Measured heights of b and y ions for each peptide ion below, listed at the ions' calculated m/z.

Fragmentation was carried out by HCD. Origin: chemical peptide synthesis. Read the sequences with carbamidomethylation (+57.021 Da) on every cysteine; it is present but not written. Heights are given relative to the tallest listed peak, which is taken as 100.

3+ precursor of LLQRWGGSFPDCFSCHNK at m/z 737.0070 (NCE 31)
147.113/100 (y1)
227.175/23 (b2)
261.156/29 (y2)
398.215/24 (y3)
476.692/17 (y7^2)
511.335/13 (b4)
558.245/14 (y4)
582.732/64 (y9^2)
645.277/40 (y5)
792.346/35 (y6)
898.489/67 (b8)
952.376/24 (y7)
991.923/15 (y16^2)
1045.558/75 (b9)
1067.403/31 (y8)
1164.456/58 (y9)
1257.637/25 (b11)

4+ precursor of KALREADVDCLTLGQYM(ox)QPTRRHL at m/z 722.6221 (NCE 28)
132.102/4 (y1)
269.161/3 (y2)
392.719/10 (b7^2)
442.253/10 (b8^2)
499.767/26 (b9^2)
577.310/4 (y14^3)
579.782/36 (b10^2)
609.314/6 (y9^2)
636.324/28 (b11^2)
673.343/18 (y10^2)
686.848/23 (b12^2)
701.854/100 (y11^2)
743.390/8 (b13^2)
758.396/57 (y12^2)
784.431/9 (b7)
808.920/98 (y13^2)
865.462/25 (y14^2)
883.500/7 (b8)
919.462/3 (b23^3)
920.462/7 (y23^3)
945.477/22 (y15^2)
998.527/9 (b9)
1002.991/7 (y16^2)
1158.557/4 (b10)

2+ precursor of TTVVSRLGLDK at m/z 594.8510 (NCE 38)
147.113/33 (y1)
203.103/67 (b2)
262.140/31 (y2)
302.171/11 (b3)
375.224/5 (y3)
394.735/2 (y7^2)
401.239/2 (b4)
432.245/11 (y4)
444.269/14 (y8^2)
488.271/1 (b5)
493.803/25 (y9^2)
544.327/16 (y10^2)
545.329/8 (y5)
644.373/8 (b6)
701.430/7 (y6)
757.457/1 (b7)
788.462/63 (y7)
814.478/7 (b8)
887.531/100 (y8)
927.562/6 (b9)
986.599/66 (y9)
1042.589/13 (b10)
1087.647/7 (y10)

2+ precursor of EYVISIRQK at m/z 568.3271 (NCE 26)
147.113/4 (y1)
275.171/3 (y2)
293.113/62 (b2)
316.198/2 (y5^2)
372.740/15 (y6^2)
392.182/44 (b3)
422.274/41 (y7^2)
431.272/12 (y3)
503.806/19 (y8^2)
505.266/5 (b4)
544.357/17 (y4)
592.298/2 (b5)
631.389/100 (y5)
744.473/90 (y6)
843.541/42 (y7)
861.483/4 (b7)
989.541/4 (b8)
1006.604/1 (y8)

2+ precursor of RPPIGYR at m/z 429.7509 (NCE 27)
175.119/44 (y1)
254.161/10 (b2)
303.174/7 (y5^2)
338.182/2 (y2)
351.214/2 (b3)
351.700/38 (y6^2)
395.204/3 (y3)
464.298/9 (b4)
521.319/15 (b5)
605.341/24 (y5)
684.383/30 (b6)
702.393/100 (y6)

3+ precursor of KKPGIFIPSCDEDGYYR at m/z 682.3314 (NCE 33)
129.102/44 (b2^2)
175.119/17 (y1)
257.197/26 (b2)
336.216/7 (b6^2)
338.182/10 (y2)
354.250/2 (b3)
392.758/10 (b7^2)
411.271/2 (b4)
441.284/4 (b8^2)
484.800/1 (b9^2)
501.246/8 (y3)
524.355/17 (b5)
539.201/7 (y8^2)
558.267/74 (y4)
564.815/1 (b10^2)
582.717/2 (y9^2)
622.329/2 (b11^2)
631.243/100 (y10^2)
671.424/42 (b6)
673.294/37 (y5)
687.785/5 (y11^2)
744.364/2 (b13^2)
784.508/49 (b7)
802.337/37 (y6)
894.898/2 (y15^2)
917.364/38 (y7)
958.946/1 (y16^2)
968.593/3 (b9)
1077.394/32 (y8)
1128.623/1 (b10)
1164.426/48 (y9)
1261.479/90 (y10)
1374.563/2 (y11)
1521.631/2 (y12)

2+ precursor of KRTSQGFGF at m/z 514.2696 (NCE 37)
166.086/100 (y1)
223.108/79 (y2)
237.145/2 (b4^2)
285.203/6 (b2)
301.174/1 (b5^2)
329.685/7 (b6^2)
370.176/4 (y3)
386.251/2 (b3)
403.219/5 (b7^2)
427.198/1 (y4)
431.730/5 (b8^2)
473.283/7 (b4)
601.342/23 (b5)
658.363/64 (b6)
805.432/26 (b7)
862.453/26 (b8)
899.437/4 (y8)

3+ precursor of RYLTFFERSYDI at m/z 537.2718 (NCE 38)
132.102/98 (y1)
247.129/16 (y2)
320.172/18 (b2)
327.166/5 (y5^2)
410.192/6 (y3)
433.256/21 (b3)
534.303/50 (b4)
557.296/31 (b8^2)
600.812/20 (b9^2)
681.372/40 (b5)
682.343/18 (b10^2)
739.857/100 (b11^2)
782.368/25 (y6)
828.440/8 (b6)
929.436/34 (y7)
957.483/6 (b7)

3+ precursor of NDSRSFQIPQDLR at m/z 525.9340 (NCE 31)
175.119/5 (y1)
230.077/4 (b2)
288.203/21 (y2)
314.674/39 (y5^2)
354.159/3 (b6^2)
371.216/1 (y6^2)
403.230/4 (y3)
418.188/8 (b7^2)
473.210/1 (b4)
474.730/2 (b8^2)
531.289/8 (y4)
560.242/1 (b5)
628.341/100 (y5)
630.346/4 (y10^2)
673.862/8 (y11^2)
707.311/8 (b6)
731.376/4 (y12^2)
741.425/5 (y6)
835.369/37 (b7)
869.484/1 (y7)
948.453/9 (b8)

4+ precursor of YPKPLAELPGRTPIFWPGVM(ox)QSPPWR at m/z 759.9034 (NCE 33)
175.119/38 (y1)
261.123/25 (b2)
278.156/15 (y4^2)
389.218/39 (b3)
458.251/23 (y3)
555.304/92 (y4)
585.790/88 (y10^2)
642.336/59 (y5)
662.375/12 (b12^2)
678.830/17 (y11^2)
710.901/17 (b13^2)
767.443/55 (b14^2)
770.394/47 (y6)
799.435/31 (b7)
813.419/11 (y21^3)
840.977/100 (b15^2)
912.519/23 (b8)
917.430/34 (y7)
934.017/54 (b16^2)
958.514/12 (y25^3)
1011.054/21 (b18^2)
1016.498/13 (y8)
1060.588/17 (b19^2)
1073.520/24 (y9)
1170.572/27 (y10)

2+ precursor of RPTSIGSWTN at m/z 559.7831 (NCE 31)
133.061/93 (y1)
234.108/82 (y2)
254.161/6 (b2)
306.677/2 (b6^2)
350.193/3 (b7^2)
355.209/3 (b3)
420.188/4 (y3)
442.241/6 (b4)
443.233/7 (b8^2)
493.756/10 (b9^2)
507.220/1 (y4)
555.325/21 (b5)
564.241/1 (y5)
612.346/23 (b6)
677.325/1 (y6)
699.378/78 (b7)
885.458/100 (b8)
986.505/62 (b9)